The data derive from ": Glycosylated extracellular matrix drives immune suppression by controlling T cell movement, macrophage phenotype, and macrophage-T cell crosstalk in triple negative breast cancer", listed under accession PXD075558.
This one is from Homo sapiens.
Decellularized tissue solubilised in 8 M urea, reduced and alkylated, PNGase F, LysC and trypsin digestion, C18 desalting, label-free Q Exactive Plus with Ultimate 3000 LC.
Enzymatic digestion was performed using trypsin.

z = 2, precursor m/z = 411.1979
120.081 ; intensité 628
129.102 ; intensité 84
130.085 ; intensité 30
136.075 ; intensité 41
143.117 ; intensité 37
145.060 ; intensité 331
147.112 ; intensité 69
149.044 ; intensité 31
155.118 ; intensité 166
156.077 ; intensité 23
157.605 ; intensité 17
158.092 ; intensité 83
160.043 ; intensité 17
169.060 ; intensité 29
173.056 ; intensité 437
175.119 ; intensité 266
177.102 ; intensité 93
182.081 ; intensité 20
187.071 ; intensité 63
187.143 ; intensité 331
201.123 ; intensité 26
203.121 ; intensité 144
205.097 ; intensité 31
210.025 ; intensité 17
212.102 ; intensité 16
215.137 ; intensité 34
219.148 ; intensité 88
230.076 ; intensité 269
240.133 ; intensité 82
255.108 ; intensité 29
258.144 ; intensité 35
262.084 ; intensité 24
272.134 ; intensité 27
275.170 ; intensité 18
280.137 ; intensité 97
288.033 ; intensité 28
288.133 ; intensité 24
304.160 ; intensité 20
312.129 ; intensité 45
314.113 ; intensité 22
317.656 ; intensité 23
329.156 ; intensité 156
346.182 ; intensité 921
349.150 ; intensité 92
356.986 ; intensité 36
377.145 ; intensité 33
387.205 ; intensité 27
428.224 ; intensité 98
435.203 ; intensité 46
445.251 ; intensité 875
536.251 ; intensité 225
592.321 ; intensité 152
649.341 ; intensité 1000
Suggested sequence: [Carbamyl]-EGFVGNR [good, 90%]
Share of listed intensity explained: 73%; Bonds covered: 5 of 6; Protein: Laminin subunit gamma-1 (LAMC1, P11047); Protein positions: 1005-1011; Organism: Homo sapiens; Order not fixed by the main ion series: G5-N6
Matched peaks:
175.119,y1
346.182,y3
445.251,y4
592.321,y5
649.341,y6
173.056,b1
230.076,b2
377.145,b3
158.092,y1-NH3
272.134,y2-NH3
329.156,y3-NH3
428.224,y4-NH3
145.060,a1
349.150,a3
177.102,GF-CO internal
205.097,GF internal
120.081,immonium F